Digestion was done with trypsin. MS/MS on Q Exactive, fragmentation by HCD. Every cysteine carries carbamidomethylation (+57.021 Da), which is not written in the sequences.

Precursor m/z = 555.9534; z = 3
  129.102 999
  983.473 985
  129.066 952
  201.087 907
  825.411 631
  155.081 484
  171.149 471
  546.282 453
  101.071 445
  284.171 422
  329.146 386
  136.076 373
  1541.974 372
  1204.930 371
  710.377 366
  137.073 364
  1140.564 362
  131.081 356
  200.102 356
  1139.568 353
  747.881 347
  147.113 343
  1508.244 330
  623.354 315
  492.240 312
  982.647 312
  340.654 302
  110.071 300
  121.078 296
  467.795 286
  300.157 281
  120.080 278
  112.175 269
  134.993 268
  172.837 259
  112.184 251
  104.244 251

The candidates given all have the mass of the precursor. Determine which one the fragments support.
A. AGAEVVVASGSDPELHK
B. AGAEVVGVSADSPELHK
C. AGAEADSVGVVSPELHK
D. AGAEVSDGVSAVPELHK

Answer: B

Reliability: 0.99
Fragment assignments:
  101.071 a2
  110.071 immonium H
  129.066 b2
  129.102 y1-H2O
  147.113 y1
  200.102 b3
  201.087 int AE
  284.171 y2
  300.157 int AEV
  329.146 b4
  492.240 y9^2
  623.354 y5
  710.377 y6
  825.411 y7
  983.473 y9
  1139.568 y11
  1140.564 b13